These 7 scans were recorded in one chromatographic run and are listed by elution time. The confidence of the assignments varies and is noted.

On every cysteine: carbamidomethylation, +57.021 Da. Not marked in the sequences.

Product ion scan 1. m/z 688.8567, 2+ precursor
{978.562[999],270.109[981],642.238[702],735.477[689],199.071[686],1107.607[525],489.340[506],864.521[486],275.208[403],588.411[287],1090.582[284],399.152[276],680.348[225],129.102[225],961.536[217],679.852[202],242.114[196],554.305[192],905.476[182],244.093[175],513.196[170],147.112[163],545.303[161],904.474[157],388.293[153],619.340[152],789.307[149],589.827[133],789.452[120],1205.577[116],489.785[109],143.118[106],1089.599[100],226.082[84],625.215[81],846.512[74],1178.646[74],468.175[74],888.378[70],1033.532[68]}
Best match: TN[Ammonia-loss]AENEFVTIKK, probability 75% / none of these, probability 25%
Interpreted peaks: y1-H2O at 129.102; y1 at 147.112; b2 at 199.071; EN-H2O internal at 226.082; a3 at 242.114; EN internal at 244.093; b3 at 270.109; y2 at 275.208; y3 at 388.293; b4 at 399.152; y4 at 489.340; y8²⁺ at 489.785; b5 at 513.196; y9-H2O²⁺ at 545.303; y9²⁺ at 554.305; y5 at 588.411; y10²⁺ at 589.827; b6-NH3 at 625.215; b6 at 642.238; precursor-H2O²⁺ at 679.852; precursor-NH3²⁺ at 680.348; y6 at 735.477; b7 at 789.307; y7-H2O at 846.512; y7 at 864.521; b8 at 888.378; y8-NH3 at 961.536; y8 at 978.562; y9-H2O at 1089.599; y9-NH3 at 1090.582; y9 at 1107.607; y10 at 1178.646

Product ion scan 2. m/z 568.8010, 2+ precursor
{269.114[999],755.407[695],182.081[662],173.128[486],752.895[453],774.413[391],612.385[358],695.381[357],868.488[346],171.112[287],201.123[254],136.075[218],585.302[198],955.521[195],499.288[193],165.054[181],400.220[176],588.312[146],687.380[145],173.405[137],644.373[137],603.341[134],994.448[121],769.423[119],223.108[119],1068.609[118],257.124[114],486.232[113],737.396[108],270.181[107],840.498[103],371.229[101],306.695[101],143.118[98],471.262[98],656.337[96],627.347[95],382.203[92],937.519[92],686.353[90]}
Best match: VAVTGAAGQISY, probability 99%
Molecular formula: C50H81N13O17; Theoretical neutral mass: 1135.5873 Da
Interpreted peaks: Imm-Y at 136.075; a2 at 143.118; b2 at 171.112; VT-CO internal at 173.128; y1 at 182.081; VT internal at 201.123; AGQ internal at 257.124; y2 at 269.114; b3 at 270.181; b4 at 371.229; y3 at 382.203; b6 at 499.288; b8 at 627.347; b9-H2O at 737.396; b9 at 755.407; a10 at 840.498; b10 at 868.488; b11-H2O at 937.519; b11 at 955.521

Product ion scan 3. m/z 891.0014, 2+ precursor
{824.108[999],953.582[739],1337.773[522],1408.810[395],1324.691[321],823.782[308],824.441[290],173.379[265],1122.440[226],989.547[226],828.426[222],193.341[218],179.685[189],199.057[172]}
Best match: PFQAGDLVPAIELALAR, probability 60% / none of these, probability 40%
Interpreted peaks: b8 at 828.426; y9 at 953.582; y13 at 1337.773; y14 at 1408.810

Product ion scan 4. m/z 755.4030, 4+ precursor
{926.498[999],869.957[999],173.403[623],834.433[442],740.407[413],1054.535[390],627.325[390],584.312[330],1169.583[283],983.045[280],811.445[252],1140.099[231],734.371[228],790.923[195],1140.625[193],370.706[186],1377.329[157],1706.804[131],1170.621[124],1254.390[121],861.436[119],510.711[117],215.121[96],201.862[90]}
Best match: RANDVAIADQLLASIGQISDIFW[Oxidation]ETKK, probability 35% / none of these, probability 65%
Interpreted peaks: b7²⁺ at 370.706; b11²⁺ at 584.312; b6 at 627.325; y12²⁺ at 734.371; b7 at 740.407; y13²⁺ at 790.923; b8 at 811.445; y14²⁺ at 834.433; y15-NH3²⁺ at 861.436; y15²⁺ at 869.957; y16²⁺ at 926.498; y17²⁺ at 983.045; b10 at 1054.535; y20²⁺ at 1140.099; y9 at 1169.583

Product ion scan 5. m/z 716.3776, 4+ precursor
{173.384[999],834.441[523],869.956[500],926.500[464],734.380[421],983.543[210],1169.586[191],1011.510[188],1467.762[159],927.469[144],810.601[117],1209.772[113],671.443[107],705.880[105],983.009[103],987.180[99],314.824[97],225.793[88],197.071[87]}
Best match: ANDVAIADQLLASIGQISDIFW[Oxidation]ETKK, probability 35% / none of these, probability 65%
Interpreted peaks: y12²⁺ at 734.380; y14²⁺ at 834.441; y15²⁺ at 869.956; y16²⁺ at 926.500; b10 at 1011.510; y9 at 1169.586; y12 at 1467.762

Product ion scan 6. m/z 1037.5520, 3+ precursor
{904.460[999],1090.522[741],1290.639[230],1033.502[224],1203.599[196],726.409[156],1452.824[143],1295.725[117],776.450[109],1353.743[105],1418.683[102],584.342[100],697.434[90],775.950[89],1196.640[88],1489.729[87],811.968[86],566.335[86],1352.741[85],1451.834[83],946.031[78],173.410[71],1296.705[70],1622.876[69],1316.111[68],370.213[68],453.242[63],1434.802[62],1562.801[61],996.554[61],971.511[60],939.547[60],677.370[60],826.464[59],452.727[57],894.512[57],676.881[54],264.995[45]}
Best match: SLGGVGLIELGEAVGVVAAQSIGEPGTQ[Deamidated]LTMR, probability 85% / none of these, probability 15%
Molecular formula: C134H228N36O46S; Theoretical neutral mass: 3109.6329 Da
Interpreted peaks: y8²⁺ at 452.727; b6-H2O at 453.242; b7-H2O at 566.335; b7 at 584.342; b8 at 697.434; b9 at 826.464; y8 at 904.460; b10 at 939.547; b11 at 996.554; y9 at 1033.502; y10 at 1090.522; b13 at 1196.640; y11 at 1203.599; y12 at 1290.639; b14 at 1295.725; b15 at 1352.741; b15 isotope at 1353.743; y13 at 1418.683; b16 at 1451.834; y14 at 1489.729

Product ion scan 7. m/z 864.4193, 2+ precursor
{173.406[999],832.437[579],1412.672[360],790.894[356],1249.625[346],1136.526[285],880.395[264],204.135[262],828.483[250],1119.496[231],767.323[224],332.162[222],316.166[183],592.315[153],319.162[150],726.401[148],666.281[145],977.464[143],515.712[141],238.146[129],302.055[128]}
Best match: FPAYLQQLTMESN[Deamidated]GK, probability 98%
Molecular formula: C77H118N18O25S; Theoretical neutral mass: 1726.8236 Da
Interpreted peaks: y2 at 204.135; b3 at 316.166; y3 at 319.162; PAY internal at 332.162; b5 at 592.315; y6 at 666.281; y7 at 767.323; y14²⁺ at 790.894; y8 at 880.395; y10-NH3 at 1119.496; y10 at 1136.526; y11 at 1249.625; y12 at 1412.672

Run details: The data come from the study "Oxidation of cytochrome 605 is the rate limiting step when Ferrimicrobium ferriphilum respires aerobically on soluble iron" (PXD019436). The sample derives from Ferrimicrobium acidiphilum DSM 19497. The protease used was trypsin. Note that the data were acquired on Orbitrap Fusion with HCD fragmentation.